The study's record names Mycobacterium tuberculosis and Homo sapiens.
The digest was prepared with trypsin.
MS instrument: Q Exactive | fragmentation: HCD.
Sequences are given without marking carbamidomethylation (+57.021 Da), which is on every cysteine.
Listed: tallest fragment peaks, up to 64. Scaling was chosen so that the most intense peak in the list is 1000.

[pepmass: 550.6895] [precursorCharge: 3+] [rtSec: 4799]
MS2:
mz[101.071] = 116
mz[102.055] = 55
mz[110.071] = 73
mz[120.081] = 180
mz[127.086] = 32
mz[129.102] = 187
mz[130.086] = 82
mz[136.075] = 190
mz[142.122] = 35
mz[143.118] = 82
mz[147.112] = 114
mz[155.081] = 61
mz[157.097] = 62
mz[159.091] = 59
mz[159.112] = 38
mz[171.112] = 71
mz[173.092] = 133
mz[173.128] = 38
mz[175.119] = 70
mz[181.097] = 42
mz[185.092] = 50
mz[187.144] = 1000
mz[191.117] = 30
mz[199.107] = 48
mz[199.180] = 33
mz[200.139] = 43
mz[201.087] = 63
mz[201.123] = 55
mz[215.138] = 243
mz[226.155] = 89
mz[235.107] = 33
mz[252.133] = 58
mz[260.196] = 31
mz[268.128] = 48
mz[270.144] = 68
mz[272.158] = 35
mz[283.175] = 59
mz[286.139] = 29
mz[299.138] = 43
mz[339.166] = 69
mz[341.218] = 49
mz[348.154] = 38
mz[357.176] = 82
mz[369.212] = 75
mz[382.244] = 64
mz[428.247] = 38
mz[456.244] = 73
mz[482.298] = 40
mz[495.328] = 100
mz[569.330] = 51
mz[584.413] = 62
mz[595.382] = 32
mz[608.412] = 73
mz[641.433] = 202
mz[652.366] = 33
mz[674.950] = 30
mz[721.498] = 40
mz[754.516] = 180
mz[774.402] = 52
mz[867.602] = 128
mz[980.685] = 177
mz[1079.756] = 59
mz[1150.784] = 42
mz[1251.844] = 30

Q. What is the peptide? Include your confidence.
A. TLSPTAVLILGPKVIK (confident, 99%)

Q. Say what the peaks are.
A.
187.144	a2+
215.138	b2+
641.433	y6+
129.102	y1-H2O+
754.516	y7+
980.685	y9+
173.092	internal-TA
867.602	y8+
147.112	y1+
226.155	internal-PK
357.176	internal-SPTA
143.118	internal-AV-CO
130.086	y1-NH3+
369.212	internal-PTAV
171.112	internal-AV
270.144	internal-PTA
382.244	internal-GPKV
157.097	internal-SP-CO
584.413	y5+
155.081	internal-GP
283.175	internal-GPK
1079.756	y10+
252.133	internal-PTA-H2O
201.123	internal-LS
185.092	internal-SP
268.128	internal-SPT-H2O
199.107	internal-PT
181.097	internal-PT-H2O
1150.784	y11+
482.298	internal-PTAVL
173.128	internal-LS-CO
272.158	internal-TAV
652.366	b7-H2O+
127.086	internal-GP-CO
595.382	internal-PTAVLI
260.196	y2+
1251.844	y12+
674.950	y13++
286.139	internal-SPT

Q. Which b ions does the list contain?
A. b2.